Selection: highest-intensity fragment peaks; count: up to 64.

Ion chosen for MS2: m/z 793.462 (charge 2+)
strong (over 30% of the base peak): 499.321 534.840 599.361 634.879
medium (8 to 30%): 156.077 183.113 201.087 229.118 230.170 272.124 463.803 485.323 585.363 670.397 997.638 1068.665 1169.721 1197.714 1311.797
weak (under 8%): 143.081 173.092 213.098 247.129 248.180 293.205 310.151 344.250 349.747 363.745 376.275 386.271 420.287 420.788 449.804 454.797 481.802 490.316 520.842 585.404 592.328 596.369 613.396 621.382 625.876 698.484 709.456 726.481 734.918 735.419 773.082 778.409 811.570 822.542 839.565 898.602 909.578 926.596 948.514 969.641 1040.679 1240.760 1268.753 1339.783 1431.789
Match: (tmt)-RQVLLSAAEAAEV (very high)
Explained intensity: 79%
Cleavages seen: 11 of 12
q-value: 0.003
From protein: T-complex protein 1 subunit beta (CCT2, P78371)
Neutral mass: 1584.909 Da
Cleavage: one end was not made by the enzyme
Assignments:
y2	247.129
b1	386.271
b3	613.396
b4	726.481
b5	839.565
b6	926.596
b6²⁺	463.803
b7	997.638
b7²⁺	499.321
b8	1068.665
b8²⁺	534.840
b9	1197.714
b9²⁺	599.361
b10	1268.753
b10²⁺	634.879
b11	1339.783
b11²⁺	670.397
b12²⁺	734.918
y2-H2O	229.118
b3-NH3	596.369
b4-NH3	709.456
b5-NH3	822.542
b6-NH3	909.578
b6-H2O²⁺	454.797
b7-H2O²⁺	490.316
b10-H2O²⁺	625.876
a3	585.404
a4	698.484
a5	811.570
a6	898.602
a7	969.641
a8	1040.679
a9	1169.721
a10	1240.760
a11	1311.797
int. AA	143.081
int. AE-CO	173.092
int. AE	201.087
int. AAE	272.124
whole tag	230.170
b12²⁺ iso1	735.419

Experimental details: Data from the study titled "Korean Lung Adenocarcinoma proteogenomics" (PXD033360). The sample is from Homo sapiens. Digestion of the proteins employed trypsin. The instrument in this experiment was Q Exactive; ions were fragmented by HCD.